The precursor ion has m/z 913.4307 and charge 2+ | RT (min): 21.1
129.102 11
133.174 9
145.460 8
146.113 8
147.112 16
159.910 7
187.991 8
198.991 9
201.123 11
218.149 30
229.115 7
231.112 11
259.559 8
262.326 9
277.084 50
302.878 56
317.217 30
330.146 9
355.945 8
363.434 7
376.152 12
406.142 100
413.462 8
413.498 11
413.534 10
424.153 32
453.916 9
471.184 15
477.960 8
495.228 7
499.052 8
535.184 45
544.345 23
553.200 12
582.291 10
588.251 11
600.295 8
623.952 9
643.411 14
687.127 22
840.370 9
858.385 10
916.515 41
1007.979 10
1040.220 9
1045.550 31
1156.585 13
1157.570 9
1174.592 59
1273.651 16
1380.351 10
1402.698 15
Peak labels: 147.112 is y1; 218.149 is y2; 317.217 is y3; 544.345 is y5; 643.411 is y6; 916.515 is y9; 1045.550 is y10; 1174.592 is y11; 1273.651 is y12; 1402.698 is y13; 424.153 is b3; 553.200 is b4; 129.102 is y1-H2O; 201.123 is y2-NH3; 1156.585 is y11-H2O; 1157.570 is y11-NH3; 406.142 is b3-H2O; 535.184 is b4-H2O; 229.115 is int(EV); 277.084 is int(M(ox)E); 376.152 is int(M(ox)EV)
Best match: EFM(ox)EVEEGTDVNIVAK
Certainty: almost certain, 99%
Modifications: oxidation on M3
Molecular formula: C78H124N18O30S
Monoisotopic mass: 1824.8451 Da
Precursor mass error: +0.9 ppm
Matched intensity: 63%
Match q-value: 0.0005
Protein: Titin (Ttn, A2ASS6)
Residues: 17913-17928
Organism: Mus musculus
Stretches of unproven order: E1-M3, G8-D10, N12-I13

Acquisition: This one is from Mus musculus. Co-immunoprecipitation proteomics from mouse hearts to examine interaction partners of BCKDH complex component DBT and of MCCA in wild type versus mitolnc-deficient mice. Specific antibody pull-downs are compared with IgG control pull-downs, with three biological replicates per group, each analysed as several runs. Sample conditions: treatment: anti-MCCA antibody pull-down. Digestion: trypsin. Peptides were fragmented with HCD and the spectra were recorded on Q Exactive.